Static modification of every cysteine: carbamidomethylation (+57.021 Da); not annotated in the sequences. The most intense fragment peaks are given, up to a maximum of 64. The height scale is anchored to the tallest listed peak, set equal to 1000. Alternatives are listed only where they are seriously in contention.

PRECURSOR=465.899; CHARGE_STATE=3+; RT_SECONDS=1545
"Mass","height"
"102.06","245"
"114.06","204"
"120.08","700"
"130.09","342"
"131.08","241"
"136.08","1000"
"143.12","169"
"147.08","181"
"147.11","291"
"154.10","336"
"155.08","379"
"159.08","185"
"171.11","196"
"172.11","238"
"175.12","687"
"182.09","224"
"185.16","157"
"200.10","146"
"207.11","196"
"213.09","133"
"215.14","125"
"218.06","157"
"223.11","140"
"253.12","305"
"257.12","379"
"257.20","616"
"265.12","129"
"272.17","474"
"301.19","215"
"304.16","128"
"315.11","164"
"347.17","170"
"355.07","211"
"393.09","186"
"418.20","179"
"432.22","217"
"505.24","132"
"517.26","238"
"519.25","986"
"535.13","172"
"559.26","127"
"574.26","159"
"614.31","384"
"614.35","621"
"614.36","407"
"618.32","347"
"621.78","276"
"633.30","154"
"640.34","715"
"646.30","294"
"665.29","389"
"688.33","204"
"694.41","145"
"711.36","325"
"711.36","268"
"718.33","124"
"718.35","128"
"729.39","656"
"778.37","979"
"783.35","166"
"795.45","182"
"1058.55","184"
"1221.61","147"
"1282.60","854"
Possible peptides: {"IYRETDVSQER": "99%"}
Modified residues: none; Elemental formula: C58H94N18O22; Calculated mass: 1394.6790 Da; Intensity explained: 28%; Bond coverage: 6 of 10; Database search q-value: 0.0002; Protein: Aminopeptidase (LOC112296078, A9TQY2); Location: 771-781; Residues the ladder does not order: Y2-D6
Interpreted peaks: 102.06 immonium E, 136.08 immonium Y, 175.12 y1, 304.16 y2, 432.22 y3, 519.25 y4, 618.32 y5, 633.30 y10-17^2, 778.37 b6, 1282.60 y10

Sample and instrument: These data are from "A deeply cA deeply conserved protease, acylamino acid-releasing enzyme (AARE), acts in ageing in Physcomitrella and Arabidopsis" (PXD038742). The sample: organism: Physcomitrella patens. Digestion enzyme: trypsin. The data come from Q Exactive.